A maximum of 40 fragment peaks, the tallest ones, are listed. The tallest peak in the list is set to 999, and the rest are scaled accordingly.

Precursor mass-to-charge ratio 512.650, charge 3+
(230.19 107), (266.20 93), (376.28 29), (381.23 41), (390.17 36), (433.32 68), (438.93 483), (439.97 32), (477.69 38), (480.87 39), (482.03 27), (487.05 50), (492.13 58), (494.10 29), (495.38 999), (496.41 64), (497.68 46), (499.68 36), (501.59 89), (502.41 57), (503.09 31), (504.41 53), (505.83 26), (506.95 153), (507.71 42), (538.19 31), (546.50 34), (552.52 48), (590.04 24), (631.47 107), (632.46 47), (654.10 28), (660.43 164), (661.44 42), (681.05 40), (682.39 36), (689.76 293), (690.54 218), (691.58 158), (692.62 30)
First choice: [TMT6plex]-K[TMT6plex]SSDNLGK[TMT6plex] 0.98
PTMs: a TMT 6/10/11-plex tag on the N-terminus, a TMT 6/10/11-plex tag on K1 and a TMT 6/10/11-plex tag on K8; Chemical formula: C58[13C]12H121N14[15N]3O20; Matched intensity: 50%; Bonds covered: 4 of 7; Protein: Adhesion G-protein coupled receptor G6 (ADGRG6, Q86SQ4); Protein positions: 1152-1159; Species: Homo sapiens; Order taken from the database: K1-D4
Identified fragments: 376.28 [y1]; 433.32 [y2]; 546.50 [y3]; 660.43 [y4]; 438.93 [b4 2+]; 495.38 [b5 2+]; 552.52 [b6 2+]; 506.95 [parent-H2O 3+]; 661.44 [y4 M+1]

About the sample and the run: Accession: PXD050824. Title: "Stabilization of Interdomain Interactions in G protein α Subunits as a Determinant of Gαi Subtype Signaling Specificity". The sample is from Homo sapiens. The sample was digested using trypsin. Instrument and fragmentation method: Orbitrap Fusion, CID. The fragment scans are low resolution (about ±0.5 m/z).